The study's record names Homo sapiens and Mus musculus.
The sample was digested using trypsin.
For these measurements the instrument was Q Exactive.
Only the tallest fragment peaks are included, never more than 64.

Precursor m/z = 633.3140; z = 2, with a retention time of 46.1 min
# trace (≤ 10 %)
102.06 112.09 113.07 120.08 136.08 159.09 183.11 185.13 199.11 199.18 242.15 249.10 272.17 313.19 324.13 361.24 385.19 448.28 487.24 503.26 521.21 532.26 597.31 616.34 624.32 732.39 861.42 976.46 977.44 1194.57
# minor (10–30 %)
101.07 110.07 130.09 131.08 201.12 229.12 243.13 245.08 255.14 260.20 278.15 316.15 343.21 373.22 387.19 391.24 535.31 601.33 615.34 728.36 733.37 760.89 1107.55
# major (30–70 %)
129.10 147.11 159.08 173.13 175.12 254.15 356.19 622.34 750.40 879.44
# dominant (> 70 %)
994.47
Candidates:
  ASLDEQSSSTLK: 99%
Mass error: -1.0 ppm; Matched intensity: 59%; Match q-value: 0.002; Protein match: Protein ITPRID2 (ITPRID2, P28290); Measured neutral mass: 1264.613 Da
Peak labels:
147.11 → y1
260.20 → y2
361.24 → y3
535.31 → y5
622.34 → y6
750.40 → y7
879.44 → y8
994.47 → y9
1107.55 → y10
159.08 → b2
387.19 → b4
129.10 → y1-H2O
130.09 → y1-NH3
732.39 → y7-H2O
733.37 → y7-NH3
861.42 → y8-H2O
976.46 → y9-H2O
977.44 → y9-NH3
254.15 → b3-H2O
131.08 → a2
173.13 → internal SL-CO
183.11 → internal SL-H2O
201.12 → internal SL
229.12 → internal LD
245.08 → internal DE
316.15 → internal SLD
101.07 → imm Q
102.06 → imm E